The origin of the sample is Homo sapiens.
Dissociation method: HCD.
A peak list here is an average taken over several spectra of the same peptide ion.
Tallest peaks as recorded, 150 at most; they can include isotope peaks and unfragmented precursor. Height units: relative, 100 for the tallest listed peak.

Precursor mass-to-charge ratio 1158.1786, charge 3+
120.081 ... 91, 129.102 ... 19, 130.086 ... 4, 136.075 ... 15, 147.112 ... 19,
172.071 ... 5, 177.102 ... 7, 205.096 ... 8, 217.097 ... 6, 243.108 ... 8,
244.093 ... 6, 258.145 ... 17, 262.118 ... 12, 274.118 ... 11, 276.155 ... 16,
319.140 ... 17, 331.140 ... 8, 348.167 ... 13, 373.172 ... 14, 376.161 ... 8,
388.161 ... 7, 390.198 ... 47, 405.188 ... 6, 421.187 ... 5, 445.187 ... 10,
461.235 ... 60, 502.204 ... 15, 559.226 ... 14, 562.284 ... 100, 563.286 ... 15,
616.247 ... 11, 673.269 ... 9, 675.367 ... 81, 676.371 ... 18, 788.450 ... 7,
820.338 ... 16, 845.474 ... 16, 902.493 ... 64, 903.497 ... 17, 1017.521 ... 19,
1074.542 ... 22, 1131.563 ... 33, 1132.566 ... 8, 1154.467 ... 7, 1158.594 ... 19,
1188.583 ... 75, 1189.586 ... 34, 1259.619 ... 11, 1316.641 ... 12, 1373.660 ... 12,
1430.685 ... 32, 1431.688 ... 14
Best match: GGFGGGSGGGFGGGYGSGFGGFGGFGGGAGGGDGGILTANEK (confidence 90%)
Formula: C151H210N44O52
Monoisotopic mass: 3471.5141 Da
Share of listed intensity explained: 94%
Cleavages seen: 20 of 41
Residues whose order the peaks leave open: G1-F3, G6-F25
Fragment annotation: F immonium = 120.08; y1-H2O = 129.10; y1-NH3 = 130.09; Y immonium = 136.08; y1 = 147.11; internal-GGG = 172.07; internal-GF-CO = 177.10; internal-GF = 205.10; internal-GGGA = 243.11; internal-NE = 244.09; y2-H2O = 258.15; b3 = 262.12; y2 = 276.16; b4 = 319.14; a5 = 348.17; y3-NH3 = 373.17; b5 = 376.16; y3 = 390.20; y4 = 461.24; b7-H2O = 502.20; b8-H2O = 559.23; y5 = 562.28; y5 M+1 = 563.29; b9-H2O = 616.25; b10-H2O = 673.27; y6 = 675.37; y6 M+1 = 676.37; y7 = 788.45; b11-H2O = 820.34; y8 = 845.47; y9 = 902.49; y9 M+1 = 903.50; y10 = 1017.52; y11 = 1074.54; y12 = 1131.56; y12 M+1 = 1132.57; b15-H2O = 1154.47; y13 = 1188.58; y13 M+1 = 1189.59; y14 = 1259.62; y15 = 1316.64; y16 = 1373.66; y17 = 1430.69; y17 M+1 = 1431.69